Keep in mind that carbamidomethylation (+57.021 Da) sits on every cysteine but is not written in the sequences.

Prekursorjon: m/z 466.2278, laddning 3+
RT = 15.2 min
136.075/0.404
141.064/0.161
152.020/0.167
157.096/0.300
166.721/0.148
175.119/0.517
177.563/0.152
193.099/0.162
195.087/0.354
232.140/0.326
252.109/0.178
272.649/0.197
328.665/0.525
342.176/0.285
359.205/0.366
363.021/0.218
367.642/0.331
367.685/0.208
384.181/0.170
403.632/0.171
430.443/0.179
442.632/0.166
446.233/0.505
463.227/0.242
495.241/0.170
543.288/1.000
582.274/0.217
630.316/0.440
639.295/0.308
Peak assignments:
mz,ion
543.288,y5
175.119,y1
446.233,y4
630.316,y6
359.205,y3
195.087,internal HG
639.295,b7
342.176,y3-17
582.274,b6
495.241,b5
384.181,b8^2+
Call: RHGSGSGQSPSPSR [99%]
Precursor mass error: +0.9 ppm
Share of listed intensity explained: 51%
Backbone bonds with an ion: 8 of 13
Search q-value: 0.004
Protein match: Hornerin (HRNR, Q86YZ3)
Location: 532-545
Specificity: one end was not made by the enzyme

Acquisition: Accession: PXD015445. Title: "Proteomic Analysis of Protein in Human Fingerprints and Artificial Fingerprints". The biological material was derived from Homo sapiens. Proteins were cut into peptides with trypsin. Acquisition details: instrument Q Exactive, fragmentation HCD.